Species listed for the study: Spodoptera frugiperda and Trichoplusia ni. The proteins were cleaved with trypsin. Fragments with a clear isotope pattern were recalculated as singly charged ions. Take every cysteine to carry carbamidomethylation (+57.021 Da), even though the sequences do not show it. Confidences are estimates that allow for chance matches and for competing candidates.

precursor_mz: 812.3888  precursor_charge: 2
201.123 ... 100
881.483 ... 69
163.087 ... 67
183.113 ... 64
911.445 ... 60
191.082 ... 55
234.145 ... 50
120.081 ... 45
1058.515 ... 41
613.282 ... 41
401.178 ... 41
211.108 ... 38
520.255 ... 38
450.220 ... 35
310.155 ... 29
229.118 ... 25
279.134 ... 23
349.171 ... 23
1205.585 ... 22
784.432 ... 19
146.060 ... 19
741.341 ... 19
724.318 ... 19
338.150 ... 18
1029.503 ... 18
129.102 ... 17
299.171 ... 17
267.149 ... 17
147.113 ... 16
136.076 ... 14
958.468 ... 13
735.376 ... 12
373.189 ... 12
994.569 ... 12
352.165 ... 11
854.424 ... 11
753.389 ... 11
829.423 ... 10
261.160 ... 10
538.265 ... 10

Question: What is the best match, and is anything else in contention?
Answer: EVW[Trp->Kynurenin]FFGLQYTDSK
Probability: 90%
Other possibilities: none found

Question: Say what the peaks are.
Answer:
120.08,imm F
129.10,y1-H2O
136.08,imm Y
147.11,y1
201.12,a2
211.11,b2-H2O
229.12,b2
234.15,y2
299.17,int GLQ
310.16,int W[Trp->Kynurenin]F-CO
338.15,int W[Trp->Kynurenin]F
349.17,y3
352.17,int FFG
401.18,b3-H2O
450.22,y4
613.28,y5
724.32,y6-NH3
741.34,y6
854.42,y7
911.45,y8
1058.52,y9
1205.59,y10

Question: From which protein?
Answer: Moesin/ezrin/radixin homolog 1 (LOC118268601, A0A9R0EC60, Spodoptera frugiperda), residues 59 to 71; it is shared, with other genes numbering 3.

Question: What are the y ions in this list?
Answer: y1, y2, y3, y4, y5, y6, y7, y8, y9 and y10.